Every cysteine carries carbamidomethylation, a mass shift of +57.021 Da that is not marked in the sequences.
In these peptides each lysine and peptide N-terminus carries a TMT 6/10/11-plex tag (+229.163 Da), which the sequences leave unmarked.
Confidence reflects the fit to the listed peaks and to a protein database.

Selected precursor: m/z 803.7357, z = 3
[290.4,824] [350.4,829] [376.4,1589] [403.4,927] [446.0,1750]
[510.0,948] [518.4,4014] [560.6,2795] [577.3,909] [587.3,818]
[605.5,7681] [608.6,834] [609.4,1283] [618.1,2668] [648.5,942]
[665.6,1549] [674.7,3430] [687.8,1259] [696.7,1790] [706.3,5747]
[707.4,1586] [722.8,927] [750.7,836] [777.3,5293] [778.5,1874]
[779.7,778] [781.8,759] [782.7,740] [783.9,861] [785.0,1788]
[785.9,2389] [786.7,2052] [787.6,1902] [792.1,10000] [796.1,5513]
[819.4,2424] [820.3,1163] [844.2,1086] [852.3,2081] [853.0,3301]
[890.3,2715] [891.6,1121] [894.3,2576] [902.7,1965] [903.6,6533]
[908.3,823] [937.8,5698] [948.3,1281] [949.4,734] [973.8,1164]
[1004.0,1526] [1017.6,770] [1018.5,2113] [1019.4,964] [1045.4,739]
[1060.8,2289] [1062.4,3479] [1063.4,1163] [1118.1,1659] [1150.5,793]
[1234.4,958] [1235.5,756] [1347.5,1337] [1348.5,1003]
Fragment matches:
y3 +LDR: 403.4
y4 +D: 518.4
y5 +S: 605.5
y6 +T: 706.3
y7 +L: 819.4
y8 +E: 948.3
y9 +N: 1062.4
y12²⁺ +TDI: 696.7
b3 +EAF: 577.3
b4 +A: 648.5
b5 +E: 777.3
b6 +L: 890.3
b7 +Q: 1018.5
b9 +TD: 1234.4
b9²⁺: 618.1
b10 +I: 1347.5
b10²⁺: 674.7
b12²⁺ +NE: 796.1
b13²⁺ +L: 852.3
b16²⁺ +TSD: 1004.0
b17²⁺ +L: 1060.8
b18²⁺ +D: 1118.1
y5-H2O: 587.3
y9-NH3: 1045.4
y6 M+1: 707.4
b5 M+1: 778.5
y7 M+1: 820.3
y8 M+1: 949.4
b7 M+1: 1019.4
y9 M+1: 1063.4
b9 M+1: 1235.5
b10 M+1: 1348.5
Putative peptide: EAFAELQTDINELTSDLDR
Estimated confidence: 0.99
Modifications: only the fixed ones
Formula: C100[13C]4H166N25[15N]O39
Precursor error: -2.4 ppm
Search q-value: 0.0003
Source protein: Plexin-A2 (PLXNA2, O75051)
Position in protein: 1291-1309
Taxon: Homo sapiens
Neutral mass: 2408.185 Da
Stretches of unproven order: E1-F3, T8-D9

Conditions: The sample under study is from Homo sapiens. Sample conditions: extract: streptavidin enrichment of proximity-biotinylated plasma membrane proteins. Cleavage enzyme: trypsin. Instrument: Orbitrap Fusion Lumos (fragmentation by CID). MS2 resolution: low (0.5 m/z tolerance).